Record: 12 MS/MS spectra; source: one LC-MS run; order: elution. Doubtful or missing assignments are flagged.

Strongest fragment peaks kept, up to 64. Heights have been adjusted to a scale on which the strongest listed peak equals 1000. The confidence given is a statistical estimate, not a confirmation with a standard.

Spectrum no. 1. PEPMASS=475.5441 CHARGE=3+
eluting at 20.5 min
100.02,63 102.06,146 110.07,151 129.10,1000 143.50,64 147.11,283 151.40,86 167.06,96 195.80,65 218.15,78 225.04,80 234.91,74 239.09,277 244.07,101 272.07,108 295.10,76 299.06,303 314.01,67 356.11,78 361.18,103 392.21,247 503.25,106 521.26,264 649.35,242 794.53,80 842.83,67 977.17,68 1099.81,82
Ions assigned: y1 147.11 | y2 218.15 | y4 392.21 | y5 521.26 | y6 649.35 | y1-H2O 129.10 | y5-H2O 503.25 | b2-H2O 272.07 | a1 102.06
Proposed sequence: EC(+57.02)EEDIKESSAK
Est. probability: 0.90
Explained intensity: 56%

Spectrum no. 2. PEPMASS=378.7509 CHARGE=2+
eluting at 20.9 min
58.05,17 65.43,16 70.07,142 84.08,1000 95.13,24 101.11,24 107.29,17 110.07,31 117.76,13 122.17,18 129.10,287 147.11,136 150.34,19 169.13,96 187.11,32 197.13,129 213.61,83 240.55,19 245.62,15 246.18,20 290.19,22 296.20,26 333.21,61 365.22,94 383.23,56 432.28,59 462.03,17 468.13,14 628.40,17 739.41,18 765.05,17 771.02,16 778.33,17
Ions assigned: y1 147.11 | y2 246.18 | y3 333.21 | y4 432.28 | y6 628.40 | y1-H2O 129.10 | a1 101.11 | immonium P 70.07 | immonium K-NH3 84.08
Proposed sequence: KPVVSVK
Est. probability: 0.90
Explained intensity: 68%

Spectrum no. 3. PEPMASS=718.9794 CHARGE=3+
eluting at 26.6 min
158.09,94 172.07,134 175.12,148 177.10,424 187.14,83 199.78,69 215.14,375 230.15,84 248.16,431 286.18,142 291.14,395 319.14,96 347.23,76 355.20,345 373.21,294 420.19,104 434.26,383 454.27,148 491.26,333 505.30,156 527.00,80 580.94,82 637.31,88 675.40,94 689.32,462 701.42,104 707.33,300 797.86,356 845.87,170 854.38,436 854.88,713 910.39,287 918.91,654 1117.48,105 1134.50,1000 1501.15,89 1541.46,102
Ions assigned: y1 175.12 | y4 491.26 | y6 707.33 | y11 1134.50 | y13²⁺ 689.32 | y16²⁺ 854.38 | y17²⁺ 918.91 | b3 172.07 | b4 319.14 | y1-NH3 158.09 | y11-NH3 1117.48 | y16-NH3²⁺ 845.87 | y17-NH3²⁺ 910.39 | a4 291.14 | y16²⁺ M+1 854.88
Proposed sequence: GGGFENSESRPGSGESETNTR
Est. probability: 0.90
Explained intensity: 56%

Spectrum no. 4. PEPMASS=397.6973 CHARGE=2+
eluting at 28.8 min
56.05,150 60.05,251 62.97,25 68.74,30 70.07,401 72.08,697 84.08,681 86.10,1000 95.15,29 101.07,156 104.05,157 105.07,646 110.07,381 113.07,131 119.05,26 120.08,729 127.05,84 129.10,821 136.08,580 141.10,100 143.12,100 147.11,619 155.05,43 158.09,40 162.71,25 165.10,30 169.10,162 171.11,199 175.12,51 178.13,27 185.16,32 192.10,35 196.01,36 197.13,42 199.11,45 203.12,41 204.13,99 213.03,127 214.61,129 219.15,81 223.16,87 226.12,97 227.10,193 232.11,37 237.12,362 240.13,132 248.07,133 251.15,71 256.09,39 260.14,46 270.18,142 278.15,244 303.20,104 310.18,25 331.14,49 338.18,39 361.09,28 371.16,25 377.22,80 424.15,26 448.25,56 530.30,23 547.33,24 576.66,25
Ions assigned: y1 147.11 | y2 278.15 | y3 377.22 | y4 448.25 | y5 547.33 | b2 248.07 | y1-H2O 129.10 | y2-H2O 260.14 | y5-NH3 530.30 | a1 60.05 | internal VAV 270.18 | internal C(+57.02)VA 331.14 | immonium V 72.08 | immonium K-NH3 84.08 | immonium M 104.05
Proposed sequence: SC(+57.02)VAVMK
Est. probability: 0.85
Other possibilities: none of these, 0.15
Explained intensity: 36%

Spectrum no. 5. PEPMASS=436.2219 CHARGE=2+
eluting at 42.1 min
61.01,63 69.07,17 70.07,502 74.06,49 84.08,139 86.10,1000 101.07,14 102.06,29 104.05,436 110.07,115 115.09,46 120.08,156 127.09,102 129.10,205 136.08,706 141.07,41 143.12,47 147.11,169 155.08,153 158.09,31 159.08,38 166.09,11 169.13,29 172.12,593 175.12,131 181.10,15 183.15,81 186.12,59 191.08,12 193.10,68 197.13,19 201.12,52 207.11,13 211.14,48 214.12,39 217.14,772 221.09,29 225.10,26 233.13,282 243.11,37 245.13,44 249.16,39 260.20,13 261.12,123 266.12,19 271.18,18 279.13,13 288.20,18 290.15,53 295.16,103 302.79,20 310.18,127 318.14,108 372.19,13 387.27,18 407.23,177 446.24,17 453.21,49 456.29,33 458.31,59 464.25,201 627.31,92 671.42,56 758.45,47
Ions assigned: y1 147.11 | y2 310.18 | y3 407.23 | y4 464.25 | y5 627.31 | b2 245.13 | y1-H2O 129.10 | y4-H2O 446.24 | a2 217.14 | internal GP-CO 127.09 | internal GP 155.08 | internal YG-CO 193.10 | internal YG 221.09 | internal PY-CO 233.13 | internal PY 261.12 | internal YGP 318.14 | immonium P 70.07 | immonium K-NH3 84.08 | immonium L/I 86.10 | immonium M 104.05 | immonium Y 136.08
Proposed sequence: MIYGPYK
Est. probability: 0.75
Other possibilities: none of these, 0.25

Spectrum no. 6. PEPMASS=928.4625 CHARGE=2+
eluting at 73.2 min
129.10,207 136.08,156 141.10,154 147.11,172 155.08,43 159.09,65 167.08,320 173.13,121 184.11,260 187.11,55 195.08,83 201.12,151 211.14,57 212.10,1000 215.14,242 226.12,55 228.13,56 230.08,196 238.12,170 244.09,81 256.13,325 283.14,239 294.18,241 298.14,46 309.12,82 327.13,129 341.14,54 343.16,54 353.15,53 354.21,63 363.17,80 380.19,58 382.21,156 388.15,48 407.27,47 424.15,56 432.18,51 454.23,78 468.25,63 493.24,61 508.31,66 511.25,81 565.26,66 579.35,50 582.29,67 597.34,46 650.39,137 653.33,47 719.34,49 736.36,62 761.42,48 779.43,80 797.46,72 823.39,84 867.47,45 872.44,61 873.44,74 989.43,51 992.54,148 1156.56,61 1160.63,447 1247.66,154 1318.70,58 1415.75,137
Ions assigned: y1 147.11 | y2 294.18 | y3 407.27 | y4 508.31 | y5 579.35 | y6 650.39 | y7 779.43 | y9 992.54 | y11 1160.63 | y12 1247.66 | y13 1318.70 | y14 1415.75 | b2 230.08 | b3 327.13 | y1-H2O 129.10 | y7-H2O 761.42 | b3-H2O 309.12 | b4-NH3 424.15 | internal PAS-H2O 238.12 | internal PAS 256.13 | internal NPA 283.14 | internal NVE 343.16 | internal PNPA 380.19 | internal PANV 382.21 | internal PANVE 511.25 | internal PANVEA 582.29
Proposed sequence: NDPNPASPANVEAATLFK
Est. probability: 0.99
Explained intensity: 46%

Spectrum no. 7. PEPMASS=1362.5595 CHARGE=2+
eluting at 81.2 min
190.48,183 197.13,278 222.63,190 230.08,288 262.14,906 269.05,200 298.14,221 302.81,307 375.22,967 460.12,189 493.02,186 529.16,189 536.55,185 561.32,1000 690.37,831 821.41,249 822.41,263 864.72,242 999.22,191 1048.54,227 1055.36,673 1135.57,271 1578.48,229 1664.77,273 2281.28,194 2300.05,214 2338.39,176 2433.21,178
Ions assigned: y2 262.14 | y3 375.22 | y5 561.32 | y6 690.37 | y7 821.41 | y9 1048.54 | y10 1135.57 | b2 230.08 | b5-NH3 529.16 | y7 M+1 822.41
Proposed sequence: NDSNDDNNGNNNNDASNLMESVLDK via the M+1 peak
Est. probability: 0.85
Other possibilities: none of these, 0.15
Explained intensity: 55%

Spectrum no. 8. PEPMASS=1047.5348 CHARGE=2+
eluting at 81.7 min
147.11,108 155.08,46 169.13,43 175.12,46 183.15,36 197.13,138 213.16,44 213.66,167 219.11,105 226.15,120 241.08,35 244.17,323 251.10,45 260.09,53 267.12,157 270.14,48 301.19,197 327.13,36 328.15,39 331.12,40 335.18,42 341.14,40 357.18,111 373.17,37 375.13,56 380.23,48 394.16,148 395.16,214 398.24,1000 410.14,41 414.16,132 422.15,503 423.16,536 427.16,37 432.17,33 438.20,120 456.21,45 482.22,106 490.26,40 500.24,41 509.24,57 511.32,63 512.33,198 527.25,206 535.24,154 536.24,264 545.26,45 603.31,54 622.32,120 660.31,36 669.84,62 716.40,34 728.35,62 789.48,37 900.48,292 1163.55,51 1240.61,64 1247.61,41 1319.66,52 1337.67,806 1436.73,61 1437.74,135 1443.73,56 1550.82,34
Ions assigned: y1 175.12 | y4 490.26 | y8 900.48 | y11 1240.61 | y12 1337.67 | y13 1436.73 | b3 260.09 | b4 331.12 | b5 432.17 | b6 545.26 | y12-H2O 1319.66 | b5-H2O 414.16 | b6-H2O 527.25 | internal PET 328.15 | internal PQD 341.14 | internal QDL 357.18 | internal PPQD 438.20 | internal PPQDLA 622.32
Proposed sequence: SGDATLIVPPQDLAPETVDR
Est. probability: 0.99
Explained intensity: 28%

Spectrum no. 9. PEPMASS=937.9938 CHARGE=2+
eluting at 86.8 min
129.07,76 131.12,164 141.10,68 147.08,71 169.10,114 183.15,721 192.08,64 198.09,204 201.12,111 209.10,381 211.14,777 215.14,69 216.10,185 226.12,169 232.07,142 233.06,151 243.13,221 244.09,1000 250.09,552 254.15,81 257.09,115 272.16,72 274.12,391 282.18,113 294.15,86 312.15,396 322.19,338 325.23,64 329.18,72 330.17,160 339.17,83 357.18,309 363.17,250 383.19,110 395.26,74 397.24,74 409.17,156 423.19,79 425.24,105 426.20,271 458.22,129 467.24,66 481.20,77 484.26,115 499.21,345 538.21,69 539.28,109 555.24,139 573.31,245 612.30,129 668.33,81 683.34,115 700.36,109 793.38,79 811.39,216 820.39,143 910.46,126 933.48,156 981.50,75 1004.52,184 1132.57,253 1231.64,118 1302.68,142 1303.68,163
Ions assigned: -
Proposed sequence: none found

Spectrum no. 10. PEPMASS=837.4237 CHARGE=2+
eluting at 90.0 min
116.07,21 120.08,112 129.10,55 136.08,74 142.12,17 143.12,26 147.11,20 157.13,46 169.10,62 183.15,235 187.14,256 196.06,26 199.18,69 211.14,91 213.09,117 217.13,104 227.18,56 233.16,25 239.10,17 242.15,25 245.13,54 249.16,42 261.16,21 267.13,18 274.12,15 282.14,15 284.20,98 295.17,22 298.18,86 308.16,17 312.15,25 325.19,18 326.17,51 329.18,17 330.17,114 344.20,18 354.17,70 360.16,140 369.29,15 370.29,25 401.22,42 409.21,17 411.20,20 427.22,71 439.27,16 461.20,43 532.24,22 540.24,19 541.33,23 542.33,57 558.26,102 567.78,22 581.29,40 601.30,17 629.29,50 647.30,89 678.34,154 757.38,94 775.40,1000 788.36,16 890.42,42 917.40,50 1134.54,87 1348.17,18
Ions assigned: y1 147.11 | y5 581.29 | y6 678.34 | y7 775.40 | y8 890.42 | y10 1134.54 | y10²⁺ 567.78 | b3 330.17 | b4 427.22 | y1-H2O 129.10 | y3-H2O 329.18 | y7-H2O 757.38 | b3-H2O 312.15 | b4-H2O 409.21 | a2 187.14 | internal PI-CO 183.15 | internal PI 211.14 | internal DP 213.09 | internal PF-CO 217.13 | internal PF 245.13 | internal PPS 282.14 | internal IDP 326.17 | internal PFD 360.16 | internal PSFE 461.20 | internal PSFEA 532.24 | internal PPSFE 558.26 | internal PPSFEA 629.29 | immonium F 120.08
Proposed sequence: TIDPIPFDPPSFEAK
Est. probability: 0.99
Explained intensity: 71%

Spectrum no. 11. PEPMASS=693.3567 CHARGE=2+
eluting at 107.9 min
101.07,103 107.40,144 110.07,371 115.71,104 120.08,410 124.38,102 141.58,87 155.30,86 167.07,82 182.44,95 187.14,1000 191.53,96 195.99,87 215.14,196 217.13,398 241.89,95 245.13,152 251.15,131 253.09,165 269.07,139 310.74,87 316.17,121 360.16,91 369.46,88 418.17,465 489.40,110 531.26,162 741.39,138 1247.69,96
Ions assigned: y3 418.17 | y4 531.26 | y6 741.39 | b2 215.14 | a2 187.14 | internal PF-CO 217.13 | internal PF 245.13 | internal LH 251.15 | internal HD 253.09 | internal PFA 316.17 | internal DPF 360.16 | immonium H 110.07 | immonium F 120.08
Proposed sequence: TLDPFAPILHDF
Est. probability: 0.75
Other possibilities: none of these, 0.25

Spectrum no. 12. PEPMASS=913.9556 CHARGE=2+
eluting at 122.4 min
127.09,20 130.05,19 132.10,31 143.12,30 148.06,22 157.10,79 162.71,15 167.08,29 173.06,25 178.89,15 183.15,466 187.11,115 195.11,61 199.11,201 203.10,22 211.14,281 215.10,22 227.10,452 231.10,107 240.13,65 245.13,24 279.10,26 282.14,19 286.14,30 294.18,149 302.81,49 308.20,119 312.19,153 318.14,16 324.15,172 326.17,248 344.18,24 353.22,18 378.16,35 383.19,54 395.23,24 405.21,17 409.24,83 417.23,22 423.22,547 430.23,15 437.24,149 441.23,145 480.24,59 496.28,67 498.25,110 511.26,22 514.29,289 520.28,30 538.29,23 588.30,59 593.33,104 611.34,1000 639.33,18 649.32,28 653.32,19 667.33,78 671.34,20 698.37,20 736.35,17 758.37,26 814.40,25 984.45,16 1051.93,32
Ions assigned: y1 132.10 | y4 417.23 | y5 514.29 | y6 611.34 | y7 698.37 | b2 215.10 | y3-H2O 286.14 | y5-H2O 496.28 | y6-H2O 593.33 | a2 187.11 | internal SPP 282.14 | internal PIT-H2O 294.18 | internal PPL 308.20 | internal PIT 312.19 | internal PEP 324.15 | internal VPE 326.17 | internal ITE 344.18 | internal TEF 378.16 | internal TSPP 383.19 | internal SPPL 395.23 | internal VPEP 423.22 | internal PEPI 437.24 | internal EPIT 441.23 | internal PPLDG 480.24 | internal PEPIT 538.29 | internal PITEF 588.30 | internal PEPITE 667.33
Proposed sequence: DVPEPITEFTSPPLDGL
Est. probability: 0.80
Other possibilities: none of these, 0.20

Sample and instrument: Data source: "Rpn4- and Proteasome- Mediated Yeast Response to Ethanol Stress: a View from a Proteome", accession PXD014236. Biological source: Saccharomyces cerevisiae. Experimental condition: medium: YPD. Protease: trypsin. Run on Q Exactive HF.